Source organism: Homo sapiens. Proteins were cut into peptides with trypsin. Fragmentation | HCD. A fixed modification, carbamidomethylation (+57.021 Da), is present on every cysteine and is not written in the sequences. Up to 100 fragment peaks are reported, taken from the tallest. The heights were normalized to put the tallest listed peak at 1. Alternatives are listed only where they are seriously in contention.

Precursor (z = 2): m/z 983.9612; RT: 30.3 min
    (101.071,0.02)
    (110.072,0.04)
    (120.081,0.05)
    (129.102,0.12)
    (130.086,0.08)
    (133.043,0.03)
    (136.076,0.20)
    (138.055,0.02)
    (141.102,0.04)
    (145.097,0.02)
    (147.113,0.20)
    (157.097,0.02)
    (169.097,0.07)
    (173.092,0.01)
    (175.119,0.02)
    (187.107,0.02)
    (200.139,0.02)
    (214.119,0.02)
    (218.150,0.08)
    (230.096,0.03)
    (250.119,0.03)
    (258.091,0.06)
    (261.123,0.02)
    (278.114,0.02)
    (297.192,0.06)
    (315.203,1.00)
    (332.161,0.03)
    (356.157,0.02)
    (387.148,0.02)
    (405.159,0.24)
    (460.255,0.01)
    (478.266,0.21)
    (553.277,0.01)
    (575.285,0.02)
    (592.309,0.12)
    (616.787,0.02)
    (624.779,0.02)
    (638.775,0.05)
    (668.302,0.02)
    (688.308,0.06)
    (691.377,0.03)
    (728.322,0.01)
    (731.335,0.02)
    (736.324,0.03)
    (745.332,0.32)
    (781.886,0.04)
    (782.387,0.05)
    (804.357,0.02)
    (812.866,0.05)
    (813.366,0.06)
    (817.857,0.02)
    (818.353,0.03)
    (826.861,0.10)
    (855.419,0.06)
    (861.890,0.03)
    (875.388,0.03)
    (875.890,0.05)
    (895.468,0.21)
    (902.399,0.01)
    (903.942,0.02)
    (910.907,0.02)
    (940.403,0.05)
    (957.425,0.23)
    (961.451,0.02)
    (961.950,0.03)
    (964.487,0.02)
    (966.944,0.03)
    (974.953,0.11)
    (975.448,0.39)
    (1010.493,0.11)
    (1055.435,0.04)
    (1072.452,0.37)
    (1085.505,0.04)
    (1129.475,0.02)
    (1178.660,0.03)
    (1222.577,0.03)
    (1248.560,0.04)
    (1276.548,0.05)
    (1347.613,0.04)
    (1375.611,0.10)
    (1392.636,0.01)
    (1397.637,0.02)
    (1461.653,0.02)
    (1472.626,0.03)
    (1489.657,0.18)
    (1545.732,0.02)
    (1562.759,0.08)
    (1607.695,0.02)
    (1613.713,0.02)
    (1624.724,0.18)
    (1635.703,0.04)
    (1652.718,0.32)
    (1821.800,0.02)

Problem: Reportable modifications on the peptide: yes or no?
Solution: Yes. Mods: deamidation on N9.

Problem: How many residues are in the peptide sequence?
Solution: Residue count: 17.

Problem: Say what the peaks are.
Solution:
  147.113 y1
  218.150 y2
  315.203 y3
  478.266 y4
  592.309 y5
  691.377 y6
  895.468 y8
  1010.493 y9
  1222.577 y11
  1562.759 y14
  781.886 y14 2+
  855.419 y15 2+
  903.942 y16 2+
  258.091 b2
  405.159 b3
  957.425 b8
  1072.452 b9
  1129.475 b10
  1276.548 b11
  638.775 b11 2+
  1375.611 b12
  688.308 b12 2+
  1489.657 b13
  1652.718 b14
  826.861 b14 2+
  875.388 b15 2+
  910.907 b16 2+
  129.102 y1-H2O
  130.086 y1-NH3
  200.139 y2-H2O
  297.192 y3-H2O
  460.255 y4-H2O
  575.285 y5-NH3
  1545.732 y14-NH3
  387.148 b3-H2O
  728.322 b6-NH3
  940.403 b8-NH3
  1055.435 b9-NH3
  1472.626 b13-NH3
  736.324 b13-H2O 2+
  1635.703 b14-NH3
  817.857 b14-H2O 2+
  818.353 b14-NH3 2+
  902.399 b16-NH3 2+
  133.043 a1
  230.096 a2
  1347.613 a12
  1461.653 a13
  1624.724 a14
  974.953 parent-H2O 2+
  975.448 parent-NH3 2+
  141.102 int PA-CO
  169.097 int PA
  214.119 int VN
  250.119 int NY-CO
  261.123 int YP
  278.114 int NY
  332.161 int FPS
  553.277 int PSRPD
  668.302 int PSRPDN(deam)
  120.081 immonium F
  136.076 immonium Y
  782.387 y14 2+ M+1
  875.890 b15 2+ M+1

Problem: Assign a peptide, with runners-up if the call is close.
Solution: CPFPSRPDN(deam)GFVNYPAK (very high, 99%)

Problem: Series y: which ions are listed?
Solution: y1, y2, y3, y4, y5, y6, y8, y9, y11, y14, y15 and y16.

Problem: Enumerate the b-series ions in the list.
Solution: b2, b3, b8, b9, b10, b11, b12, b13, b14, b15 and b16.

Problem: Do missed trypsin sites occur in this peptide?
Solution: Missed cleavages: none.

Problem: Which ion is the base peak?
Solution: Assignment for m/z 315.203: y3, i.e. the last 3 residues (PAK), charge 1+.